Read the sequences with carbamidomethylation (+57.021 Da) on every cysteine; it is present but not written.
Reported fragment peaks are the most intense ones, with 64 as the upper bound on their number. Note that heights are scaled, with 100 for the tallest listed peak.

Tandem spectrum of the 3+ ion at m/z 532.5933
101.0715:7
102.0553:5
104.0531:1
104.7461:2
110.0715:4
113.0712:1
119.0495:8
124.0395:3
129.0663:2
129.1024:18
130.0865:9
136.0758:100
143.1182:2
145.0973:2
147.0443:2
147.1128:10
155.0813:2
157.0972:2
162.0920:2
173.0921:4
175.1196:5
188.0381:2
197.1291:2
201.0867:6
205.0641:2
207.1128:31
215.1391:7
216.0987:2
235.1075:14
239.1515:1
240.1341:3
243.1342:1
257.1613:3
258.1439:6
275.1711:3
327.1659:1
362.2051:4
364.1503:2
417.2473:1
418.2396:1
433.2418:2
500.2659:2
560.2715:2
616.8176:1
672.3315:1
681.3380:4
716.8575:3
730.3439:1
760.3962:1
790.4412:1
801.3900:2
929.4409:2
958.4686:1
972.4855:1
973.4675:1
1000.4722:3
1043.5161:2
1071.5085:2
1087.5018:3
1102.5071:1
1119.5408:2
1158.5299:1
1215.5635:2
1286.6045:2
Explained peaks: 147.1128 = y1 +K, 275.1711 = y2 +Q, 362.2051 = y3 +S, 433.2418 = y4 +A, 1119.5408 = y10, 560.2715 = y10^2, 616.8176 = y11^2 +I, 681.3380 = y12^2 +E, 716.8575 = y13^2 +A, 235.1075 = b2 +YA, 364.1503 = b3 +E, 129.1024 = y1-H2O, 130.0865 = y1-NH3, 257.1613 = y2-H2O, 258.1439 = y2-NH3, 173.0921 = y3-NH3^2, 1102.5071 = y10-NH3, 672.3315 = y12-H2O^2, 207.1128 = a2, 201.0867 = internal AE, 215.1391 = internal EI-CO, 216.0987 = internal SQ, 243.1342 = internal EI, 101.0715 = immonium Q, 102.0553 = immonium E, 136.0758 = immonium Y
Proposed peptide: YAEISDREAQASQK, 0.99
Monoisotopic mass: 1594.7587 Da; Explained intensity: 76%; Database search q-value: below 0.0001; Species: Bordetella bronchiseptica

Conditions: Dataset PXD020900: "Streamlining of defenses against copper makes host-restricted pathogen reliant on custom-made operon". The analysed material came from Bordetella bronchiseptica. Sample conditions: material: cells; medium: Stainer-Scholte medium. Proteolysis: trypsin. The measurements were made on Q Exactive.